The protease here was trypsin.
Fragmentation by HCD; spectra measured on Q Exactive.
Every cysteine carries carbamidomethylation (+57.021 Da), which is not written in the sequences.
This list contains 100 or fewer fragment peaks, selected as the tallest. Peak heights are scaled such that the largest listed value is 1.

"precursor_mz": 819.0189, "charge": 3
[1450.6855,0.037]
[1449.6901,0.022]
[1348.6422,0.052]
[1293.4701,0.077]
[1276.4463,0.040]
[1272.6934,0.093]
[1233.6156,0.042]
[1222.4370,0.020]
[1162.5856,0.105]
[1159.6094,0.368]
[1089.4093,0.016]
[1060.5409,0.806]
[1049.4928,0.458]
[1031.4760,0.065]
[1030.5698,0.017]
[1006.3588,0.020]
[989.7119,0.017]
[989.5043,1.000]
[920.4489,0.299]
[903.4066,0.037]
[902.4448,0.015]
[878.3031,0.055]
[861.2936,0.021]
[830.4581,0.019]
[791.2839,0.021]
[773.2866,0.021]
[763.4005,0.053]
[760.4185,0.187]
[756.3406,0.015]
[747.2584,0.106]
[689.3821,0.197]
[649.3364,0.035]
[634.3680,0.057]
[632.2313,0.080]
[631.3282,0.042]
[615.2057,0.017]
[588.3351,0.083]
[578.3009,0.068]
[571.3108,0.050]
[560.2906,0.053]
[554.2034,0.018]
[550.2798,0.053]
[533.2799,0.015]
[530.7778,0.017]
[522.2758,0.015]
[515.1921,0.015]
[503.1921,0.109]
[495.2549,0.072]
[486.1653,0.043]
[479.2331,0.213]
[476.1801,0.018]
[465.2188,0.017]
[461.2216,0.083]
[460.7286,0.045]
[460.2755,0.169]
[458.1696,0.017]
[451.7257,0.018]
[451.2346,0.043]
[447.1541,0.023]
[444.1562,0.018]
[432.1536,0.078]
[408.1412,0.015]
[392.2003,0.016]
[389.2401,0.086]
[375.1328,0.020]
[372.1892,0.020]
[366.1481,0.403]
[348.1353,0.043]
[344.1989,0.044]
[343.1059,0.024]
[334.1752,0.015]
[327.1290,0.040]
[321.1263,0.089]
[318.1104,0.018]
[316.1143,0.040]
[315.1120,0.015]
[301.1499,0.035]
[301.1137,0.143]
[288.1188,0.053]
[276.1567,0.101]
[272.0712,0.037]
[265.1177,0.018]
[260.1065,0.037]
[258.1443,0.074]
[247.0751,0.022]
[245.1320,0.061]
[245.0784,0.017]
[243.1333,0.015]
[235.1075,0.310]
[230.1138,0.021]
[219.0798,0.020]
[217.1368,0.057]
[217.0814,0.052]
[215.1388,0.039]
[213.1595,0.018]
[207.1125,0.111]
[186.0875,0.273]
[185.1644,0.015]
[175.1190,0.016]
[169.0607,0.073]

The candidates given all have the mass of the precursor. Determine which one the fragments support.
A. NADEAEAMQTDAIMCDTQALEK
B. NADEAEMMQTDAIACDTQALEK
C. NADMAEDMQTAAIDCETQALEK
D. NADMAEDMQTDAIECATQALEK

Best fit: D

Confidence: secure, 99%
Fragment matches: 169.0607 is b2-NH3; 186.0875 is b2; 258.1443 is y2-H2O; 276.1567 is y2; 288.1188 is int(TDA); 301.1137 is b3; 301.1499 is int(ATQ); 316.1143 is int(AED); 318.1104 is int(ADM); 372.1892 is int(ATQA); 375.1328 is int(DMQ); 389.2401 is y3; 432.1536 is b4; 447.1541 is int(DMAE); 451.7257 is y8-H2O++; 460.2755 is y4; 460.7286 is y8++; 476.1801 is int(DMQT); 486.1653 is b5-NH3; 503.1921 is b5; 571.3108 is y5-NH3; 588.3351 is y5; 615.2057 is b6-NH3; 632.2313 is b6; 689.3821 is y6; 747.2584 is b7; 760.4185 is y7; 878.3031 is b8; 902.4448 is y8-H2O; 920.4489 is y8; 1006.3588 is b9; 1031.4760 is y9-H2O; 1049.4928 is y9; 1162.5856 is y10; 1222.4370 is b11; 1233.6156 is y11; 1276.4463 is b12-NH3; 1293.4701 is b12; 1348.6422 is y12; 1449.6901 is y13; 1450.6855 is y13 M+1